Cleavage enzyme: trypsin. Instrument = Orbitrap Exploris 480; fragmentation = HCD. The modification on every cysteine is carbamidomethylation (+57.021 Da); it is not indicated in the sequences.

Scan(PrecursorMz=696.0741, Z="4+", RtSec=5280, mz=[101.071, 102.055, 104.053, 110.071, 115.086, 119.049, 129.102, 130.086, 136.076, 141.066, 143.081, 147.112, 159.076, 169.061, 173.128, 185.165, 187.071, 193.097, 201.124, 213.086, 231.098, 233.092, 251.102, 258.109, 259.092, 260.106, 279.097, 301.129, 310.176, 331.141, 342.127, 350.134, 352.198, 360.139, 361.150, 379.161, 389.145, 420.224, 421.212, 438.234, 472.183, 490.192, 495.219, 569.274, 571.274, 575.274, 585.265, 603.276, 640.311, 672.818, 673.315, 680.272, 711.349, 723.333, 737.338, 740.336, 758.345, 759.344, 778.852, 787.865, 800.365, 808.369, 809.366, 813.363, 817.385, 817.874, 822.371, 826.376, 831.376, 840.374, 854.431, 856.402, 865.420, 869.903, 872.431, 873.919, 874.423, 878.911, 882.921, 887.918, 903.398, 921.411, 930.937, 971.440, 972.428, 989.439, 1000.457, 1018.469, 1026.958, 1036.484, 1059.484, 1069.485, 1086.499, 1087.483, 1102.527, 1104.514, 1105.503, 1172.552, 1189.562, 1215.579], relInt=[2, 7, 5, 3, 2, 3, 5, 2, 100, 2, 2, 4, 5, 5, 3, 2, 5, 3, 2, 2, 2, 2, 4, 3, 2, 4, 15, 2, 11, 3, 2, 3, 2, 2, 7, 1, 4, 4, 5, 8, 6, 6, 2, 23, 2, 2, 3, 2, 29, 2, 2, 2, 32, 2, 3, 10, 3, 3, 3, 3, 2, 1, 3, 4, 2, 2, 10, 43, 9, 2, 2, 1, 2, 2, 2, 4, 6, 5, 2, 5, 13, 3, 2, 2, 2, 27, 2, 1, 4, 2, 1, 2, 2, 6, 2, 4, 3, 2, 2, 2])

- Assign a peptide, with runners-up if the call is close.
  * EGGYTIHYPSKEETSIYDAAMQYK, 0.99

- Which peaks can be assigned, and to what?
  101.071 is imm Q | 102.055 is a1 | 104.053 is imm M | 110.071 is imm H | 115.086 is internal-AA-28 | 129.102 is y1-18 | 130.086 is y1-17 | 136.076 is imm Y | 143.081 is internal-AA | 147.112 is y1 | 159.076 is a2 | 169.061 is b2-18 | 173.128 is internal-SI-28 | 187.071 is b2 | 201.124 is internal-SI | 213.086 is internal-ET-18 | 231.098 is internal-ET | 251.102 is internal-YD-28 | 258.109 is internal-DAA | 259.092 is internal-EE | 260.106 is internal-MQ | 279.097 is internal-YD | 301.129 is internal-HY | 310.176 is y2 | 331.141 is internal-AMQ | 342.127 is internal-EET-18 | 350.134 is internal-YDA | 352.198 is internal-TIH | 360.139 is internal-EET | 379.161 is internal-GGYT | 389.145 is b4-18 | 420.224 is y3-18 | 421.212 is y3-17 | 438.234 is y3 | 490.192 is b5-18 | 495.219 is y8^2+ | 569.274 is y4 | 571.274 is internal-PSKEE | 603.276 is b6-18 | 640.311 is y5 | 672.818 is b12-18^2+ | 673.315 is b12-18^2+ 13C | 711.349 is y6 | 737.338 is b13-18^2+ | 740.336 is b7-18 | 758.345 is b7 | 787.865 is b14-18^2+ | 808.369 is y7-18 | 826.376 is y7 | 831.376 is b15-18^2+ | 840.374 is b15^2+ | 887.918 is b16-18^2+ | 903.398 is b8-18 | 921.411 is b8 | 930.937 is y16^2+ | 989.439 is y8 | 1000.457 is b9-18 | 1018.469 is b9 | 1026.958 is b18-18^2+ | 1087.483 is b10-18 | 1102.527 is y9 | 1105.503 is b10 | 1189.562 is y10 | 1215.579 is b11-18

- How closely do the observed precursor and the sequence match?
  The mass error is +1.2 ppm, as the calculated m/z is 696.0733.